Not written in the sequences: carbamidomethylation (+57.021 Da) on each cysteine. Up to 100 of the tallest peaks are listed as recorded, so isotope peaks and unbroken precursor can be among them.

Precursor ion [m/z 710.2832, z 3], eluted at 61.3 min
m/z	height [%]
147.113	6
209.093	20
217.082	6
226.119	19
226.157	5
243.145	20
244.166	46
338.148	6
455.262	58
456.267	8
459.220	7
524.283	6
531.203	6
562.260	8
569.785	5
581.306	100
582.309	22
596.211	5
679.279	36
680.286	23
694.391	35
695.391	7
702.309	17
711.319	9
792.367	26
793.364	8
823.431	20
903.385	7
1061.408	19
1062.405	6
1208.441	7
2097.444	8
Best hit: NKSENEEDDM[+15.9949]ELGS[+79.9663]PNPK
Conf.: 99%
Runners-up: -
Modified residues: oxidation on M10 and phosphorylation on S14
Theoretical neutral mass: 2127.8304 Da
Bond coverage: 10 of 17
Organism: Caenorhabditis elegans
Residues whose order the peaks leave open: N1-K2, S3-E4, N5-E6, E7-D9, G13-S14, P15-N16
Labelled peaks:
mz,ion
147.113,y1
217.082,int(SE)
226.119,b2-NH3
226.157,y2-H2O
243.145,b2
244.166,y2
455.262,y4
456.267,y4 13C
459.220,b4
524.283,y5-H3PO4
531.203,b9^2+
581.306,y6-H3PO4
582.309,y6-H3PO4 13C
596.211,b10-NH3^2+
679.279,y6
680.286,y6 13C
694.391,y7-H3PO4
695.391,y7-H3PO4 13C
702.309,b6
792.367,y7
793.364,y7 13C
823.431,y8-H3PO4
1061.408,b9
1062.405,b9 13C
1208.441,b10

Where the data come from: The sample derives from Caenorhabditis elegans. Sample conditions: material: whole animals, neuronal proteins labelled by TurboID; genotype: pan-neuronal pkc-1(A160E) gain of function; pan-neuronal TurboID; time: young adult; extract: streptavidin-enriched proteins, phosphopeptides. Proteins were digested with trypsin. The spectra come from Q Exactive HF, and fragmentation was by HCD.